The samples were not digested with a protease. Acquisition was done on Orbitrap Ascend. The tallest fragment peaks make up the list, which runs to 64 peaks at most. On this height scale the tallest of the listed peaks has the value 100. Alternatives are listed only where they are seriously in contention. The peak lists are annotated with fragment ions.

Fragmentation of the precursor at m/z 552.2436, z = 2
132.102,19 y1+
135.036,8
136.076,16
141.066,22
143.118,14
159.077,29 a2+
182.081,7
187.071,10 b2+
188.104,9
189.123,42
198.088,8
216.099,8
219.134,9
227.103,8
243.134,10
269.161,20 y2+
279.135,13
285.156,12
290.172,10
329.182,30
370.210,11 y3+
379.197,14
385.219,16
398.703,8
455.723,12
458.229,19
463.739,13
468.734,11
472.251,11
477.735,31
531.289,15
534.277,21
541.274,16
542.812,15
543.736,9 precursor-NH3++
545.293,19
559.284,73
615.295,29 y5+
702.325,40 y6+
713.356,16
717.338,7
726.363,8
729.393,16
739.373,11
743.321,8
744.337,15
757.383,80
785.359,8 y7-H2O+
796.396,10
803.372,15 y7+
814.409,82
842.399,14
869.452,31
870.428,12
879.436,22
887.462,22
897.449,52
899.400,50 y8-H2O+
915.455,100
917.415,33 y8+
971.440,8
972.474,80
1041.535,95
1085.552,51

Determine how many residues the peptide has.
Number of residues: 10.

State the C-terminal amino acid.
L/I (leucine or isoleucine).

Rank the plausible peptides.
GENTSNMTHL
Confidence: high, 99%
Other contenders: -
Probable second peptide in the scan: REVSSPTGTGL [z=2] - 189.123 y2+; 290.172 y3+; 385.219 b3+; 472.251 b4+; 545.293 y6+; 559.284 b5+; 757.383 b7+; 814.409 b8+; 915.455 b9+; 972.474 b10+